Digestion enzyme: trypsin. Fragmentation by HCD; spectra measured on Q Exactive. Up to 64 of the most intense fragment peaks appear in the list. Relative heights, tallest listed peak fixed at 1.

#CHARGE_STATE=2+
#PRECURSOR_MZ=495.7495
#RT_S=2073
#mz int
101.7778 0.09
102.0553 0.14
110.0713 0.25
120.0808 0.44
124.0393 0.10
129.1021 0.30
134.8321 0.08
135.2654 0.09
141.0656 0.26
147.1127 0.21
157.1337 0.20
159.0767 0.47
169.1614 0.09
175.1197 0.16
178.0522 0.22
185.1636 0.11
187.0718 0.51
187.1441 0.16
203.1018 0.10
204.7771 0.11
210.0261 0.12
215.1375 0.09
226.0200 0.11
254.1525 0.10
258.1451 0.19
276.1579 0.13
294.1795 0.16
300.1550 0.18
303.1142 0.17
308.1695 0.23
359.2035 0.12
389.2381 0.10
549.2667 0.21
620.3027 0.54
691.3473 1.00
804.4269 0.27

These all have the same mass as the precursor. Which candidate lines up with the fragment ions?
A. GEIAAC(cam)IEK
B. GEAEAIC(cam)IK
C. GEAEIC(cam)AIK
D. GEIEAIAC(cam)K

Option A. Ion matches (b and y): 9 for A, 3 for B, 3 for C and 5 for D.

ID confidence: secure
Peak identities:
m/z 102.0553: E immonium
m/z 129.1021: y1-H2O+
m/z 147.1127: y1+
m/z 159.0767: a2+
m/z 187.0718: b2+
m/z 258.1451: y2-H2O+
m/z 276.1579: y2+
m/z 300.1550: b3+
m/z 303.1142: int(AAC(cam))
m/z 389.2381: y3+
m/z 549.2667: y4+
m/z 620.3027: y5+
m/z 691.3473: y6+
m/z 804.4269: y7+